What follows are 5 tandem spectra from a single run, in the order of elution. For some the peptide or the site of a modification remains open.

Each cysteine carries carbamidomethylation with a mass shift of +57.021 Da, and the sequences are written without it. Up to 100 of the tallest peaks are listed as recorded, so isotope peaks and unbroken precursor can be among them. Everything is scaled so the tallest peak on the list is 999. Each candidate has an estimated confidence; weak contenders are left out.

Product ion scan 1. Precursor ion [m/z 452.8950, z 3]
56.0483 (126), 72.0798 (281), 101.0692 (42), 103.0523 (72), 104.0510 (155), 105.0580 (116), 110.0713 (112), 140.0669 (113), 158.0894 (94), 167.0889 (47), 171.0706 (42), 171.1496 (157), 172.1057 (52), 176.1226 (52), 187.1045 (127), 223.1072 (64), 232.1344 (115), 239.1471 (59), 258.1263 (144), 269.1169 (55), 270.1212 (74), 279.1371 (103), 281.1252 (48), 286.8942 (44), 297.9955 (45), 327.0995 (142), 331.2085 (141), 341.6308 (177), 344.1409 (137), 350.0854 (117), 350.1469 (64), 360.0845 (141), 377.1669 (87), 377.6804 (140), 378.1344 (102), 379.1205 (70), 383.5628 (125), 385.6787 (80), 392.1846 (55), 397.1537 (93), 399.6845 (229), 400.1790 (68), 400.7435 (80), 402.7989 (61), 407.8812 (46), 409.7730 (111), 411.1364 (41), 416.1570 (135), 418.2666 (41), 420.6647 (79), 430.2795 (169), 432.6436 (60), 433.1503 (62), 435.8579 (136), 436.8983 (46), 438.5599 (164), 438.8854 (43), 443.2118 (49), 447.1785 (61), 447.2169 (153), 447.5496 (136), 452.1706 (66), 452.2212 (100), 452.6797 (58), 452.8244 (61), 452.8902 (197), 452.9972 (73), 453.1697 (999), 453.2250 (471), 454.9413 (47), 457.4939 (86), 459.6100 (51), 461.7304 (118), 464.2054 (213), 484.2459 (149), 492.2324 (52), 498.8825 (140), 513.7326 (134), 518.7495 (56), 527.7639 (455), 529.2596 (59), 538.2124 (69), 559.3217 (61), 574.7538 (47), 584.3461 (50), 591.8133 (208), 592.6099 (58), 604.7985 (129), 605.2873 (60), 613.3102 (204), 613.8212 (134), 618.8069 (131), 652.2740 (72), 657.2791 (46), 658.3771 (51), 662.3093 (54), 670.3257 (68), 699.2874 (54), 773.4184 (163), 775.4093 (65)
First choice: [+43.0058]-MKSGHDVEVVGR (65%); alternatively MK[+43.0058]SGHDVEVVGR (15%); alternatively another sequence or form (20%)
Too few site-determining ions to place the modification firmly.
Measured neutral mass: 1355.663 Da
Fragment annotation, assuming the first: 331.21 y3, 430.28 y4, 559.32 y5, 658.38 y6, 773.42 y7, 484.25 y9++, 527.76 y10++, 591.81 y11++, 699.29 b6, 350.15 b6++, 399.68 b7++, 464.21 b8++, 513.73 b9++, 158.09 y1-NH3, 341.63 b6-NH3++, 447.22 precursor-NH3+++, 443.21 int DVEV, 72.08 immonium V, 104.05 immonium M, 110.07 immonium H, 447.55 precursor-NH3+++ M+1

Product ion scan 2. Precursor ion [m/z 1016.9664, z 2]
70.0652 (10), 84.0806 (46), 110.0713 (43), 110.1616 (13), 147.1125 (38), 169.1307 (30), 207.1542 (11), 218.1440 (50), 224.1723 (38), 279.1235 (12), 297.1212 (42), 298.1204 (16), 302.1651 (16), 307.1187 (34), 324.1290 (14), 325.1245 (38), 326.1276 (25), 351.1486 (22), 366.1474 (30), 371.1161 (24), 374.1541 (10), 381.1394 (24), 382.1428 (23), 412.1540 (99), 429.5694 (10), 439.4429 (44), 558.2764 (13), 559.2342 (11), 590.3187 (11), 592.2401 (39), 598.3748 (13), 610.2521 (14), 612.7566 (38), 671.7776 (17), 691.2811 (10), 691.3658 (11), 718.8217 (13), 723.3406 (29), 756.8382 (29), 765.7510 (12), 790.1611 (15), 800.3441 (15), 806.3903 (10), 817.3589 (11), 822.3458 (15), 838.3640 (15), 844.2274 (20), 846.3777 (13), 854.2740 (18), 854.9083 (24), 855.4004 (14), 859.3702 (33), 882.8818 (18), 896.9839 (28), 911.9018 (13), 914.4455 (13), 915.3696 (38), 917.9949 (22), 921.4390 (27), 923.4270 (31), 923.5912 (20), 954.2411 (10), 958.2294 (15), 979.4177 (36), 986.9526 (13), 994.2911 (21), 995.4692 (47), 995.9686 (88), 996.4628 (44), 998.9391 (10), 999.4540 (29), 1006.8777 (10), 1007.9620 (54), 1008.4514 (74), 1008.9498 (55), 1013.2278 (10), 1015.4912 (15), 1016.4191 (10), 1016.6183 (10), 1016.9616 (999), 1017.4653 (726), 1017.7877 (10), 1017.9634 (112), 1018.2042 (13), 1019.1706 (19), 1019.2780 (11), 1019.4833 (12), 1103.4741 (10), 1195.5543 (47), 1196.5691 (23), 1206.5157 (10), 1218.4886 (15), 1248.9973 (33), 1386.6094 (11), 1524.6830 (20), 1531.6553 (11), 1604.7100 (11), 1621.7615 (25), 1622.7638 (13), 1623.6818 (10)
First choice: [+43.0058]-GSHSPTLDFQNDTSGEVAK (80%); alternatively another sequence or form (20%)
Measured neutral mass: 2031.918 Da
Fragment annotation: 147.11 y1, 590.32 y6, 691.37 y7, 806.39 y8, 1195.55 y11, 1524.68 y14, 1621.76 y15, 854.91 y16++, 923.43 y17++, 325.12 b3, 412.15 b4, 610.25 b6, 723.34 b7, 838.36 b8, 671.78 b12++, 1604.71 y15-NH3, 846.38 y16-NH3++, 914.45 y17-H2O++, 307.12 b3-H2O, 592.24 b6-H2O, 1007.96 precursor-H2O++, 1008.45 precursor-NH3++, 1016.96 precursor++, 70.07 immonium P, 84.08 immonium K-NH3, 110.07 immonium H, 1008.95 precursor-NH3++ M+1, 1017.47 precursor++ M+1, 1017.96 precursor++ M+2, 1622.76 y15 M+1

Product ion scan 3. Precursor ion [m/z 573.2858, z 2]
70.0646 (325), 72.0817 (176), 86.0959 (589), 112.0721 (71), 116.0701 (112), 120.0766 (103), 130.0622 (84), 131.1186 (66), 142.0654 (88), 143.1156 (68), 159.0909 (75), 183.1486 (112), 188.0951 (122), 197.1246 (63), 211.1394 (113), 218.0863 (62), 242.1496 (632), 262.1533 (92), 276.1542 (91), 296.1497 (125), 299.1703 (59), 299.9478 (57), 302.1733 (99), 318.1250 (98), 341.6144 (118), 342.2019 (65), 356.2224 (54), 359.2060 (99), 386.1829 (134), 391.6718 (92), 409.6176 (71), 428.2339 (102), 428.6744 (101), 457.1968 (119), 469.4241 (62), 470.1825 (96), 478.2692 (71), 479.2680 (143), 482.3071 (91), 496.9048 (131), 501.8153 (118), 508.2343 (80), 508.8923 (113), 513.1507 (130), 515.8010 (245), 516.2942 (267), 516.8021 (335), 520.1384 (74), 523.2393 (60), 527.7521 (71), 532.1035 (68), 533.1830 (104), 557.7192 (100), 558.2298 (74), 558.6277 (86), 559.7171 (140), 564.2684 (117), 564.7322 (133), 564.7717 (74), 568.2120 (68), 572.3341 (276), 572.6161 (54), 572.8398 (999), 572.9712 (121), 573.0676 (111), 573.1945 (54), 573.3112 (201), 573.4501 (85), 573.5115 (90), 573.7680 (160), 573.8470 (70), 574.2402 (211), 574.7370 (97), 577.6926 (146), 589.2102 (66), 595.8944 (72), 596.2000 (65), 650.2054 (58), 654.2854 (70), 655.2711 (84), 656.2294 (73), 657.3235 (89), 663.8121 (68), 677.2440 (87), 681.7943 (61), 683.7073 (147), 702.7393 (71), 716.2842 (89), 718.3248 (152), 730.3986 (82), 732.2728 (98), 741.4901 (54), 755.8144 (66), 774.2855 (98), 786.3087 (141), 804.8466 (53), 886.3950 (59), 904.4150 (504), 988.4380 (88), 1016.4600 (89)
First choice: LQWTEEPSR (80%); alternatively another sequence or form (20%)
Measured neutral mass: 1144.557 Da
Fragment annotation: 262.15 y2, 359.21 y3, 718.32 y6, 904.42 y7, 242.15 b2, 428.23 b3, 886.40 y7-H2O, 508.23 y8-NH3++, 564.27 precursor-H2O++, 457.20 int TEEP, 70.06 immonium P, 86.10 immonium L/I, 159.09 immonium W, 564.77 precursor-H2O++ M+1

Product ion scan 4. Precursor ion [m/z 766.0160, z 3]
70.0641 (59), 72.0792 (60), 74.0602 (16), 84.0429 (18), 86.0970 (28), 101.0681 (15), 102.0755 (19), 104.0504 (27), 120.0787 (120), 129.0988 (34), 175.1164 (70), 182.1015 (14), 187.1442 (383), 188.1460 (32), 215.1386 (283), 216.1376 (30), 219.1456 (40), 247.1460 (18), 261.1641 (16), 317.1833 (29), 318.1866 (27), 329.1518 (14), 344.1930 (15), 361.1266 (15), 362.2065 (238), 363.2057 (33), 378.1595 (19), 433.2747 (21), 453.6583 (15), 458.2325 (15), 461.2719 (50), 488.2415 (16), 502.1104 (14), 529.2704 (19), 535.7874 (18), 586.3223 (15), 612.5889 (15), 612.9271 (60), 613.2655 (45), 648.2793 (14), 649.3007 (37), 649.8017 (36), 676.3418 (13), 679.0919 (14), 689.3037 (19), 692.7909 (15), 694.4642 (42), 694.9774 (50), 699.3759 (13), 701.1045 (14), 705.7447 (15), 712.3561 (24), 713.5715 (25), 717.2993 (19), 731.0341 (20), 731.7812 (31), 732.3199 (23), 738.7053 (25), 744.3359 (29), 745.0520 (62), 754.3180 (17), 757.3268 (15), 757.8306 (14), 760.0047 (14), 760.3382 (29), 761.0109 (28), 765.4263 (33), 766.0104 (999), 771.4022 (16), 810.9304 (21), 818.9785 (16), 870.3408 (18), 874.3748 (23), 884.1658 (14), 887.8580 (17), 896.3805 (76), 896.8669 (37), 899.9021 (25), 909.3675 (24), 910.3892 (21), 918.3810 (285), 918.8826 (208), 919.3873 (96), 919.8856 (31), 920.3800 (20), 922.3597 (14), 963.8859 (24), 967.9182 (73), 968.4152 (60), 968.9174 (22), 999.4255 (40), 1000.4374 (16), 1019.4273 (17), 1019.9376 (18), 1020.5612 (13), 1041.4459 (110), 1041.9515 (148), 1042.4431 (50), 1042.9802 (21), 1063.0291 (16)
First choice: TLFVPETVGTVDYFCAPGER plus a calcium ion in place of two protons (+37.947 Da), site not determined (40%); alternatively another sequence or form (60%)
Measured neutral mass: 2295.026 Da
Fragment annotation: 175.12 y1, 458.23 y4, 529.27 y5, 689.30 y6, 999.43 y8, 918.38 y16++, 967.92 y17++, 1041.45 y18++, 215.14 b2, 362.21 b3, 461.27 b4, 909.37 y16-H2O++, 344.19 b3-H2O, 74.06 a1, 187.14 a2, 760.00 precursor-H2O+++, 760.34 precursor-NH3+++, 766.01 precursor+++, 70.06 immonium P, 72.08 immonium V, 84.04 immonium E-H2O, 86.10 immonium L/I, 120.08 immonium F, 188.15 a2 M+1, 918.88 y16++ M+1, 919.39 y16++ M+2, 919.89 y16++ M+3, 968.42 y17++ M+1, 968.92 y17++ M+2, 1000.44 y8 M+1, 1041.95 y18++ M+1

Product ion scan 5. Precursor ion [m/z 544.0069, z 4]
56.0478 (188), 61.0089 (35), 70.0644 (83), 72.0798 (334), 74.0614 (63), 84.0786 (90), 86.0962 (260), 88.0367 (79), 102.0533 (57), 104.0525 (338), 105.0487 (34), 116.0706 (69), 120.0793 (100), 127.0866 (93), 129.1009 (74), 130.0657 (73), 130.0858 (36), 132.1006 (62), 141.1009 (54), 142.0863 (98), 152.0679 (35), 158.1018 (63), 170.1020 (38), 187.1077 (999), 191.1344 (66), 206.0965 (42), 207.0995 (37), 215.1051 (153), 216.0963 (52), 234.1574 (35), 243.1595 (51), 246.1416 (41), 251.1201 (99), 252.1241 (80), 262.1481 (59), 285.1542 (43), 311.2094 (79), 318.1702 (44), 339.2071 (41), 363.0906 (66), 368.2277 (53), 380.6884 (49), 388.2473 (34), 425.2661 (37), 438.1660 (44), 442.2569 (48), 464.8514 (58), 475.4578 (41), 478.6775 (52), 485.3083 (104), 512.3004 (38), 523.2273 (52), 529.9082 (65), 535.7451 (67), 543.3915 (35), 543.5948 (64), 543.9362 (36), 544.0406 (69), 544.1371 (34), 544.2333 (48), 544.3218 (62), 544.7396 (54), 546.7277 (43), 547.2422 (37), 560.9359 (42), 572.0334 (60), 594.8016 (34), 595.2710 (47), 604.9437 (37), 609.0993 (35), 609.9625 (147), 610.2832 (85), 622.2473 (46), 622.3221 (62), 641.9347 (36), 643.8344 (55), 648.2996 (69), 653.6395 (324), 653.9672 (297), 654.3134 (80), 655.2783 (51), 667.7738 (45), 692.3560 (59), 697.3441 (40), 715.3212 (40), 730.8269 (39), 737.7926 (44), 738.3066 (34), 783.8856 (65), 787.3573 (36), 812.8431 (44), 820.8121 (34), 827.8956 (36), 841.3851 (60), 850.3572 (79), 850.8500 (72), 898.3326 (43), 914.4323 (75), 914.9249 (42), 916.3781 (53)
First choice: no confident match
Measured neutral mass: 2171.998 Da

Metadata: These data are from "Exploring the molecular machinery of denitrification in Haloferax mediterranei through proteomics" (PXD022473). Sample species: Haloferax mediterranei ATCC 33500. The study characterises the membrane proteome of the haloarchaeon Haloferax mediterranei grown anaerobically with nitrate (denitrifying conditions). Membranes were solubilised with Triton X-100 into micelles, which were enriched for denitrification enzymes by two anion-exchange chromatography steps, and the crude extract and eluates were analysed by LC-MS/MS. Sample details: strain: R-4 (ATCC 33500); material: membrane fraction (detergent micelles); genotype: wild type; treatment: anaerobic with 50 mM nitrate (denitrifying); time: 6 days anaerobic incubation; medium: 20% salt water with 0.5% yeast extract; extract: Triton X-100 solubilised membrane proteins; method: reversed-phase peptide LC, positive ESI QTOF, Auto MS/MS. Cleavage enzyme: trypsin. The peptide ions were fragmented by CID.